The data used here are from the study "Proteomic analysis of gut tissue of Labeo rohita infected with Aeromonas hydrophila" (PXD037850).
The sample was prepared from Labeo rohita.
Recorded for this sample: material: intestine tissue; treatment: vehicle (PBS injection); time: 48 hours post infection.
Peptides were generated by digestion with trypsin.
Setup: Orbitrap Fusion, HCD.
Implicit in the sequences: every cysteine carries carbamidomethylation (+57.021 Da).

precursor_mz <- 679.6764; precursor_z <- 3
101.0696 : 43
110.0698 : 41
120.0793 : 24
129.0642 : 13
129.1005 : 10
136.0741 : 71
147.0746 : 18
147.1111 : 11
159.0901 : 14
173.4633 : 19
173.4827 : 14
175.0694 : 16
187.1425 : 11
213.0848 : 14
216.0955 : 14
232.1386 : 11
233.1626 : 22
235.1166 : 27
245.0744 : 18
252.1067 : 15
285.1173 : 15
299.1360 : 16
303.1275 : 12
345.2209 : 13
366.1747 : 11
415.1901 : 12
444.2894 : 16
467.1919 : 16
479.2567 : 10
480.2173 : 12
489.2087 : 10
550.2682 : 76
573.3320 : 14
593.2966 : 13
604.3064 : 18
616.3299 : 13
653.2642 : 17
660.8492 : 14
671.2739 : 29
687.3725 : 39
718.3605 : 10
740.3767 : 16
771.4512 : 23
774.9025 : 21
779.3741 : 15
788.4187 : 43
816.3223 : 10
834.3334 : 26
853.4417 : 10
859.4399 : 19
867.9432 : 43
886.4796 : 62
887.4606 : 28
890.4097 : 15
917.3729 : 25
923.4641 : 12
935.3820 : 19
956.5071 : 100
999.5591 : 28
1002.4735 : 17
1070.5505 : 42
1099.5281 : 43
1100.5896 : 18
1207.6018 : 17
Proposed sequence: SSQWLDIHNPATNEVIGR - 99%
Molecular formula: C88H137N27O29; Error: -0.1 ppm; Share of listed intensity explained: 42%; Backbone bonds with an ion: 14 of 17; Organism: Labeo rohita; Observed mass: 2036.007 Da
Annotated peaks:
  101.0696 imm. Q
  110.0698 imm. H
  147.0746 a2
  159.0901 imm. W
  175.0694 b2
  232.1386 y2
  285.1173 b3-H2O
  303.1275 b3
  345.2209 y3
  366.1747 internal DIH
  444.2894 y4
  479.2567 internal LDIH
  480.2173 internal DIHN
  489.2087 b4
  573.3320 y5
  604.3064 y11^2+
  660.8492 y12^2+
  687.3725 y6
  718.3605 y13^2+
  774.9025 y14^2+
  788.4187 y7
  867.9432 y15^2+
  923.4641 y16-NH3^2+
  956.5071 y9
  1070.5505 y10
  1207.6018 y11